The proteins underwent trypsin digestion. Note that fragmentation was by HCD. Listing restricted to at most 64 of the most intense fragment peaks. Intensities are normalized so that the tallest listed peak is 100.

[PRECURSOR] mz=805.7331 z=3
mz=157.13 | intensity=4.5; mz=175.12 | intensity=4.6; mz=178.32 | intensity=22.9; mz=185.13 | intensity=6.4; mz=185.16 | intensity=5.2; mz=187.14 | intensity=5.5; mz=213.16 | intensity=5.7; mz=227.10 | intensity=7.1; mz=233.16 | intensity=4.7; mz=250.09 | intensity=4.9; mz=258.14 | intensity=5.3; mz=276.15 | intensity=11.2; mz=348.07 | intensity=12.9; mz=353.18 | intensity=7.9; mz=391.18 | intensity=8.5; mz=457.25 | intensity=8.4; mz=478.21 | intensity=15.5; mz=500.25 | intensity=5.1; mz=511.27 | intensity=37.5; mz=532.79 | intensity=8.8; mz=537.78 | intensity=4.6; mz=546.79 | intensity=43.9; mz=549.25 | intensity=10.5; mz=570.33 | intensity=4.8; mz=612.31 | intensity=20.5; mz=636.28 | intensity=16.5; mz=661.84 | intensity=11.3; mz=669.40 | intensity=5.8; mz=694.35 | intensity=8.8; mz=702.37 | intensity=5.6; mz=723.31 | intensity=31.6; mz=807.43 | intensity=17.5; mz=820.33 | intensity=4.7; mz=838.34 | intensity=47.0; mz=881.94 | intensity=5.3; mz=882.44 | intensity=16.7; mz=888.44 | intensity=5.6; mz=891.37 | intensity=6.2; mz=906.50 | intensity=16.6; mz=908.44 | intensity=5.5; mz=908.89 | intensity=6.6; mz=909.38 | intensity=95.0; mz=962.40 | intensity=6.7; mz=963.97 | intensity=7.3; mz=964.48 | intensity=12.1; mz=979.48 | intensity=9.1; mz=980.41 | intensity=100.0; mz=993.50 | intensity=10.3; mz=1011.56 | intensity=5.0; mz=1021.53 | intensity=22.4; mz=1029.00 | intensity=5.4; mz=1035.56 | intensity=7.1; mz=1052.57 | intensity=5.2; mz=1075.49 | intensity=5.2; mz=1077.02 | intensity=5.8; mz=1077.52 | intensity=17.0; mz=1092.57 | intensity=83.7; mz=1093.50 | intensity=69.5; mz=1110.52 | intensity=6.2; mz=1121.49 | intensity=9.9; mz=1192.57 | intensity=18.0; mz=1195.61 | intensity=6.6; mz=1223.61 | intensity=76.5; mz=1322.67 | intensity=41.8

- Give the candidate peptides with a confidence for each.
  LASHGLDLVDAMVIAADSSASDEK (99%)

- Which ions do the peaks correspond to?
  980.41 is y10, 909.38 is y9, 1092.57 is b11, 1223.61 is b12, 1093.50 is y11, 838.34 is y8, 546.79 is b11 2+, 1322.67 is b13, 511.27 is b10 2+, 723.31 is y7, 1021.53 is b10, 612.31 is b12 2+, 1192.57 is y12, 807.43 is b8, 906.50 is b9, 636.28 is y6, 478.21 is y4, 661.84 is b13 2+, 276.15 is y2, 549.25 is y5, 694.35 is b7, 391.18 is y3, 962.40 is y10-H2O, 1195.61 is a12, 185.13 is b2, 891.37 is y9-H2O, 213.16 is internal LV, 258.14 is y2-H2O, 185.16 is internal LV-CO, 1075.49 is y11-H2O, 820.33 is y8-H2O, 537.78 is b11-H2O 2+, 157.13 is a2
Likely co-fragmented peptide: LC[Carbamidomethyl]ANVPSQHAIQTALGGYQSINDLVLPQGR, charge 4, m/z 805.92; its peaks: 175.12 is y1, 457.25 is y4, 570.33 is y5, 669.40 is y6, 1011.56 is y9